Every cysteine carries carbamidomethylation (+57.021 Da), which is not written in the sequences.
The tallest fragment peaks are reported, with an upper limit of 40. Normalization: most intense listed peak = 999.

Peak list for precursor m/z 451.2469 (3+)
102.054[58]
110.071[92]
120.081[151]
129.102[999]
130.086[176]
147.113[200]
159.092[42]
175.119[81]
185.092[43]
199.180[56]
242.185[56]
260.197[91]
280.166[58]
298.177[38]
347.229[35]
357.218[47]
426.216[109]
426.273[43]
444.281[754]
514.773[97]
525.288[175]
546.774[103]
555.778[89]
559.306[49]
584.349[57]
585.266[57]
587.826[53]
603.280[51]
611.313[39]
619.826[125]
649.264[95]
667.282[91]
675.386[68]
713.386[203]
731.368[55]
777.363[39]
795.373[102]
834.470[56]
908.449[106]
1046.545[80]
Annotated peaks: 147.113 y1, 260.197 y2, 347.229 y3, 444.281 y4, 559.306 y5, 834.470 y7, 555.778 y9^2, 619.826 y10^2, 242.185 b2, 908.449 b7, 546.774 b9^2, 129.102 y1-H2O, 130.086 y1-NH3, 426.273 y4-H2O, 1046.545 y9-CH4SO, 587.826 y10-CH4SO^2, 611.313 y10-NH3^2, 185.092 int. PS, 280.166 int. PSL-H2O, 298.177 int. PSL, 102.054 Imm-E, 120.081 Imm-F
Ranking:
  LKEM(ox)FKDPSLK [0.99]
PTMs: oxidation on M4
Theoretical neutral mass: 1350.7217 Da
Explained intensity: 69%
Bonds covered: 8 of 10
Protein: isopentenyl-diphosphate Delta-isomerase (SMACR_04800, A0A8S9A3L4)
Residues: 208-218
Precursor neutral mass: 1350.719 Da

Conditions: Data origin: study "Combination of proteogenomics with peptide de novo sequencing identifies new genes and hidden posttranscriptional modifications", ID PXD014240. In terms of species, the sample is from Sordaria macrospora. The sample: strain: R19027 (wild type); genotype: wild type; genome: PRJNA391581; material: mycelium; time: 7 days; medium: BMM liquid medium; method: trypsin digestion, pH 8. The protease used was trypsin.